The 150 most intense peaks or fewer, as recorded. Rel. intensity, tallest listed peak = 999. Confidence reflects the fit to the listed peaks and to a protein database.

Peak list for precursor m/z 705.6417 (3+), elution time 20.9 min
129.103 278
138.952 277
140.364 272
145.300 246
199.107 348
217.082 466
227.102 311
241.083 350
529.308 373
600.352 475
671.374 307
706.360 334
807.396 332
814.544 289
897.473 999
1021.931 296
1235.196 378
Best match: SEQEEQDEQDPEAAPERK
Reliability: 90%
Elemental formula: C84H131N25O39
Precursor error: -0.2 ppm
Intensity explained: 56%
Backbone bonds with an ion: 5 of 17
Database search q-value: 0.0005
Observed mass: 2113.903 Da
Specificity: one end was not made by the enzyme
Order not fixed by the main ion series: S1-E2, Q3-D10, P11-E12, P15-K18
Assigned peaks:
mz,ion
129.103,y1-H2O
199.107,PE-CO internal
217.082,b2
227.102,PE internal
529.308,y4
600.352,y5
671.374,y6
897.473,y8

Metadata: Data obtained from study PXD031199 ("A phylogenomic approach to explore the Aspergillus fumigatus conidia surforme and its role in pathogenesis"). Sample details: material: conidial surface peptides (trypsin shaving); medium: potato dextrose agar. Digestion of the proteins employed trypsin. Analysis was carried out on Q Exactive HF.